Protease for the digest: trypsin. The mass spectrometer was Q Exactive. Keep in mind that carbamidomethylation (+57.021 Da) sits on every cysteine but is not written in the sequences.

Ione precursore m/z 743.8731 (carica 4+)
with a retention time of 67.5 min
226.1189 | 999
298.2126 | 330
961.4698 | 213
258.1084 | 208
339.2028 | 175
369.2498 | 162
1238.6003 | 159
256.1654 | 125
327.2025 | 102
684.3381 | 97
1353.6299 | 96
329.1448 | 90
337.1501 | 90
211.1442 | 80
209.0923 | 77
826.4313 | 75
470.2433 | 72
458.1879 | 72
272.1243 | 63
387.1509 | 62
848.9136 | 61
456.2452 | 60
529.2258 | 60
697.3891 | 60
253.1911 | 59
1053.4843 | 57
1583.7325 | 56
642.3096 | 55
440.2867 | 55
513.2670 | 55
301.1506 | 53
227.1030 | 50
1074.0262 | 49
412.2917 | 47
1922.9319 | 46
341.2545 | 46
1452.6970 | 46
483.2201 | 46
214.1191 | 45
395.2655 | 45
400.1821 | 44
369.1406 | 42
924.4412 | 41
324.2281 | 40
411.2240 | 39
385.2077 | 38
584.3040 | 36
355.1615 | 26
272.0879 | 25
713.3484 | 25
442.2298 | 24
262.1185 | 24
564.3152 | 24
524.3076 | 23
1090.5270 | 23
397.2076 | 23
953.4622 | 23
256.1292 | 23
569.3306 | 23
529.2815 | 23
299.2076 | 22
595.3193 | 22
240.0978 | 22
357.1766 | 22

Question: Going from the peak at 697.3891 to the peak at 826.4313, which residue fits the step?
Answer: Spacing 129.0422 -> glutamate (E), residue mass 129.0426.

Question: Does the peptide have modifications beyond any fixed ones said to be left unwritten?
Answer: No.

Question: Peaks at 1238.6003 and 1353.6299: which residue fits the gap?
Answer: Between the peaks lies a gap of 115.0296, matching aspartate (D), for which the residue mass is 115.0269.

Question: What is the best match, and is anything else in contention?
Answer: ALLAAEGAEPQPQIMVDGKEEAERYEK
Reliability: 0.99

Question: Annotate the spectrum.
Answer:
* 240.0978 = AEG-H2O internal
* 256.1654 = LAA internal
* 258.1084 = AEG internal
* 272.1243 = AAE internal
* 298.2126 = b3
* 301.1506 = DGK internal
* 329.1448 = AAEG internal
* 337.1501 = EPQ-H2O internal
* 339.2028 = PQI internal
* 341.2545 = a4
* 355.1615 = EPQ internal
* 369.2498 = b4
* 385.2077 = LAAE internal
* 387.1509 = EGAE internal
* 412.2917 = a5
* 440.2867 = b5
* 470.2433 = PQIM internal
* 564.3152 = PQPQI internal
* 569.3306 = b6
* 595.3193 = y4
* 684.3381 = PQIMVD internal
* 697.3891 = b8
* 826.4313 = b9
* 848.9136 = y14++
* 924.4412 = y7
* 961.4698 = y16++
* 1053.4843 = y8
* 1074.0262 = y18++
* 1238.6003 = y10
* 1353.6299 = y11
* 1452.6970 = y12
* 1583.7325 = y13

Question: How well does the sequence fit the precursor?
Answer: Against the calculated m/z of 743.8722, the error is +1.2 ppm.